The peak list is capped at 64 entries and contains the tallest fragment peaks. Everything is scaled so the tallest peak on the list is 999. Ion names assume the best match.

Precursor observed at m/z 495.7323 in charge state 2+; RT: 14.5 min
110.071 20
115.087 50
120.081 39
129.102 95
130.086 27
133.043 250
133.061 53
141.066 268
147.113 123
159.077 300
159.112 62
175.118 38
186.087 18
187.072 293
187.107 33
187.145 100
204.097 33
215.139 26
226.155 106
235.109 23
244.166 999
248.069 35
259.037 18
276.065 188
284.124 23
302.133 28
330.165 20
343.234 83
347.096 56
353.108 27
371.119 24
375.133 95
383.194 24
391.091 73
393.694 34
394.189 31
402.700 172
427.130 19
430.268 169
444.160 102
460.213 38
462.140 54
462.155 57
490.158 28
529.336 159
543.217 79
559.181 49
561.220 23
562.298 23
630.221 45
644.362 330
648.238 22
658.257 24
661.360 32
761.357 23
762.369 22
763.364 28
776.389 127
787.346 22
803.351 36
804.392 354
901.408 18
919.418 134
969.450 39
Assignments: {"y1": 147.113, "y2": 244.166, "y3": 343.234, "y4": 430.268, "y5": 529.336, "y6": 644.362, "y7": 804.392, "y7^2": 402.700, "y8": 919.418, "y8^2": 460.213, "b2": 187.072, "y1-H2O": 129.102, "y1-NH3": 130.086, "y2-H2O": 226.155, "y7-H2O^2": 393.694, "y7-NH3^2": 394.189, "y8-H2O": 901.408, "b6-H2O": 630.221, "a2": 159.077, "internal-VS-CO": 159.112, "internal-VS": 187.107, "internal-DC(+57.02)-CO": 248.069, "internal-DC(+57.02)": 276.065, "internal-DVS-H2O": 284.124, "internal-DVS": 302.133, "internal-C(+57.02)DV": 375.133, "internal-DC(+57.02)D": 391.091, "internal-DC(+57.02)DV": 490.158, "Imm-C(cam)": 133.043}
Candidate peptides: {"ADC(+57.02)DVSVPK": "99%"}
PTMs: carbamidomethylation on C3 | Molecular formula: C40H67N11O16S | Error: +1.3 ppm | Intensity explained: 73% | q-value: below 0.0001 | Organism: Mus musculus

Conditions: This one is from Mus musculus. Experimental condition: material: primary myoblasts; genotype: floxed control (Tnf flox); time: 2 days differentiation; extract: nuclear protein fraction. enzyme=trypsin. Recorded with HCD fragmentation (instrument: Orbitrap Exploris 480).